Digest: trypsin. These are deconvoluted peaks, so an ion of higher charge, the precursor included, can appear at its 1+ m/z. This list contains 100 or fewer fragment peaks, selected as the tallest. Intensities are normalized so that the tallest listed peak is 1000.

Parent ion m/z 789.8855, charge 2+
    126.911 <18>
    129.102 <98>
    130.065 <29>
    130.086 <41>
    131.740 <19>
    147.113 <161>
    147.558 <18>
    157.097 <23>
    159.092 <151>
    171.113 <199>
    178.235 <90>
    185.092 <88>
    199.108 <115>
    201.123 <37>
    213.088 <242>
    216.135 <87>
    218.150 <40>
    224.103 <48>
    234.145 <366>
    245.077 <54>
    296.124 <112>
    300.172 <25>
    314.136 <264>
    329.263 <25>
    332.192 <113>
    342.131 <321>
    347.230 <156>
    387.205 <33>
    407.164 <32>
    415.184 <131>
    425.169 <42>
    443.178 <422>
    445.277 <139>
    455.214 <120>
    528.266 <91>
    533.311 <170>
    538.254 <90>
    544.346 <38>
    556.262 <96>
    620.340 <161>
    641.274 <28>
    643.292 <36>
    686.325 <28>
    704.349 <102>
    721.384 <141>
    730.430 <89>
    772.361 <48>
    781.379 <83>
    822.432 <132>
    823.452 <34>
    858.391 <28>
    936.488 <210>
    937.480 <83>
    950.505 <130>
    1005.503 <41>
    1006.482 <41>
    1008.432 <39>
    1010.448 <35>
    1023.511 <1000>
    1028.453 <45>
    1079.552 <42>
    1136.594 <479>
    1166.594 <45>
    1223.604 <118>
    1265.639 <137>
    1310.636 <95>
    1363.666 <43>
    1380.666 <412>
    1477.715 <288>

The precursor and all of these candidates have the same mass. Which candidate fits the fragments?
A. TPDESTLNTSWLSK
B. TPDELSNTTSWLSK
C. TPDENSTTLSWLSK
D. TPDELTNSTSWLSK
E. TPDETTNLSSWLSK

Which one? B, TPDELSNTTSWLSK.

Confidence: near certain
Peak assignments: y1+ at 147.113, y2+ at 234.145, y3+ at 347.230, y4+ at 533.311, y5+ at 620.340, y6+ at 721.384, y7+ at 822.432, y8+ at 936.488, y9+ at 1023.511, y10+ at 1136.594, y11+ at 1265.639, y12+ at 1380.666, y13+ at 1477.715, b2+ at 199.108, b3+ at 314.136, b4+ at 443.178, b5+ at 556.262, b6+ at 643.292, b8+ at 858.391, y1-H2O+ at 129.102, y1-NH3+ at 130.086, y2-H2O+ at 216.135, y9-H2O+ at 1005.503, y9-NH3+ at 1006.482, b3-H2O+ at 296.124, b4-H2O+ at 425.169, b5-H2O+ at 538.254, b10-H2O+ at 1028.453, a2+ at 171.113, a4+ at 415.184, a5+ at 528.266, prec-NH3++ at 781.379, int PD-CO at 185.092, int LS at 201.123, int PD at 213.088, int DE at 245.077, int WL at 300.172, int PDE at 342.131, int SWL at 387.205, int PDEL at 455.214, Imm-W at 159.092